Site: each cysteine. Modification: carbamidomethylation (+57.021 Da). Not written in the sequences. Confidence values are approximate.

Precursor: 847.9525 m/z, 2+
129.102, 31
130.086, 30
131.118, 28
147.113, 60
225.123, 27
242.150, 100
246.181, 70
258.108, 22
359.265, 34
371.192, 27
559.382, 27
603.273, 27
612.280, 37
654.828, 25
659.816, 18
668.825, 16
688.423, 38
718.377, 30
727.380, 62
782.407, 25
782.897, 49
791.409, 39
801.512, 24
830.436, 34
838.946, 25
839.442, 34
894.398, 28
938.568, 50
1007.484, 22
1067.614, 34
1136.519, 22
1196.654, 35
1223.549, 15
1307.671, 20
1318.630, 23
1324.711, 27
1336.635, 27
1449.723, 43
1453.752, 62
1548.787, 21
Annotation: y(1)-H2O 129.10, y(1)-NH3 130.09, y(1) 147.11, b(2)-NH3 225.12, b(2) 242.15, y(2) 246.18, internal QE 258.11, y(3) 359.27, b(3) 371.19, y(5) 559.38, b(10)-H2O(2+) 603.27, b(10)(2+) 612.28, b(11)-H2O(2+) 659.82, b(11)(2+) 668.83, y(6) 688.42, y(12)-H2O(2+) 718.38, y(12)(2+) 727.38, y(13)-H2O(2+) 782.41, y(13)-NH3(2+) 782.90, y(13)(2+) 791.41, y(7) 801.51, p-H2O(2+) 838.95, p-NH3(2+) 839.44, b(7) 894.40, y(8) 938.57, b(8) 1007.48, y(9) 1067.61, b(9) 1136.52, y(10) 1196.65, b(10) 1223.55, b(11)-H2O 1318.63, y(11) 1324.71, b(11) 1336.64, b(12) 1449.72, y(12) 1453.75, b(13) 1548.79
Peptide candidates:
  IQEQEEHIESLLVK (99%)
Calculated monoisotopic mass: 1693.8887 Da
Explained intensity: 92%
Backbone bonds with an ion: 13 of 13
Protein match: Paramyosin (PSYICH_LOCUS13448, A0A9P0GES1)
Neutral mass: 1693.890 Da
Order not shown by the fragments: none

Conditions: organism=Psylliodes chrysocephalus. Conditions of this sample: material: whole body, adult females (pool of 4). The enzyme used for digestion was trypsin. The spectra come from Q Exactive, and fragmentation was by HCD.